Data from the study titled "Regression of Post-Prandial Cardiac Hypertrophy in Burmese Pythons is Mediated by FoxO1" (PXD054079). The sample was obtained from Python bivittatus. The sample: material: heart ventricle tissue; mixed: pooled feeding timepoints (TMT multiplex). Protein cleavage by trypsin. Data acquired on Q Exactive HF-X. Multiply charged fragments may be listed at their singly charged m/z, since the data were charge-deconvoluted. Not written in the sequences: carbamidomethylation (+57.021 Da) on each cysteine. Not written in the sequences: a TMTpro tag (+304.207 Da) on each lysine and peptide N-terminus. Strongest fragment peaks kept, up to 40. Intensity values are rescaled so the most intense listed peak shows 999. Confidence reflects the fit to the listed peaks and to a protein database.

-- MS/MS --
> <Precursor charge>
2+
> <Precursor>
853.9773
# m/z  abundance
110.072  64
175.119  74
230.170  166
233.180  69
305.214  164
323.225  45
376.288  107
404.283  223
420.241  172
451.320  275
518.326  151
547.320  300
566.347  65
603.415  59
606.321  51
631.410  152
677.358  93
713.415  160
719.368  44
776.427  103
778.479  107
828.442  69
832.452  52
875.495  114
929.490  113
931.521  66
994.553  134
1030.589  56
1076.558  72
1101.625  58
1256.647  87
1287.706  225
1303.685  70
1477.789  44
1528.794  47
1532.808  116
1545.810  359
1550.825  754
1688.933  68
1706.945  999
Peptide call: DWAVVLGDTAISR (98%)
Modifications: only the fixed ones
Elemental formula: C70[13C]7H124N18[15N]2O23
Monoisotopic mass: 1705.9324 Da
Share of listed intensity explained: 42%
Backbone bonds with an ion: 8 of 12
Source protein: SPRY domain-containing protein 4 (SPRYD4, A0A9F2KWT1)
Taxon: Python bivittatus
Measured neutral mass: 1705.940 Da
Residues the ladder does not order: G7-D8, T9-S12
Fragment assignments: 1706.945 [precursor], 547.320 [y5], 1287.706 [y12], 420.241 [b1], 305.214 [tag ion], 875.495 [b5], 776.427 [b4], 677.358 [b3], 175.119 [y1], 931.521 [y9], 1101.625 [y11], 1030.589 [y10], 832.452 [y8], 606.321 [b2], 719.368 [y7]
Further peaks fit a co-eluting peptide: VNLFTDFDK/2 at m/z 853.98, with 451.320 [y1], 518.326 [b2], 566.347 [y2], 631.410 [b3], 713.415 [y3], 778.479 [b4], 828.442 [y4], 929.490 [y5], 994.553 [b6], 1076.558 [y6], 1256.647 [b8], 1303.685 [y8]